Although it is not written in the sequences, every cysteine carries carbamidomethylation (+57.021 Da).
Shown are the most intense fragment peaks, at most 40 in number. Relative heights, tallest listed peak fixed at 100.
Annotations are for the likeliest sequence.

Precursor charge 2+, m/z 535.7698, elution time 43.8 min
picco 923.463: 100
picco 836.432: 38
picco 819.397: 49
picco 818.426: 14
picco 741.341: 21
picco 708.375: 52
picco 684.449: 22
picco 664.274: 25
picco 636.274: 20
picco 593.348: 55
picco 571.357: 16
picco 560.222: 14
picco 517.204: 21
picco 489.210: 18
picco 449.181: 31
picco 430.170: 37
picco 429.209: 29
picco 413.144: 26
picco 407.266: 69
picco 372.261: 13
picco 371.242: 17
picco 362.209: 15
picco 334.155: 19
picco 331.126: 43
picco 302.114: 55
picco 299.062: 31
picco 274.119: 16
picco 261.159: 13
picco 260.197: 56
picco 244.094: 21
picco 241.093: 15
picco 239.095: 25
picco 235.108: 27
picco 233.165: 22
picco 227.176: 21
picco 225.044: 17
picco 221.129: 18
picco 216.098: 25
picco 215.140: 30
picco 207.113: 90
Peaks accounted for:
| m/z | ion |
|---|---|
| 260.20 | y2 +IK |
| 407.27 | y3 +F |
| 593.35 | y4 +W |
| 708.38 | y5 +D |
| 836.43 | y6 +Q |
| 923.46 | y7 +S |
| 235.11 | b2 +FS |
| 664.27 | b5 +QDW |
| 818.43 | y6-H2O |
| 207.11 | a2 |
| 216.10 | internal SQ |
| 233.17 | internal FI-CO |
| 244.09 | internal QD |
| 261.16 | internal FI |
| 274.12 | internal DW-CO |
| 302.11 | internal DW |
| 331.13 | internal SQD |
| 334.16 | internal WF |
| 430.17 | internal QDW |
| 449.18 | internal DWF |
| 517.20 | internal SQDW |
Call: FSQDWFIK (confidence 99%)
Mods: none
Calculated mass: 1069.5233 Da
Mass error: +1.6 ppm
Cleavages seen: 6 of 7
Protein's organism: Galleria mellonella

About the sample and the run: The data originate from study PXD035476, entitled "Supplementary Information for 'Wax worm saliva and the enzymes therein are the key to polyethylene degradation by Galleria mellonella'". The sample under study is from Galleria mellonella. The study asks whether wax worm (Galleria mellonella larva) saliva and its enzymes oxidize and depolymerize polyethylene. Saliva proteins were profiled by shotgun proteomics, and fractions from size exclusion and ion exchange chromatography were analysed to narrow down candidate oxidases. Recorded for this sample: material: saliva; time: larva; medium: beeswax. Proteins were cut into peptides with trypsin. Instrument used: Q Exactive HF.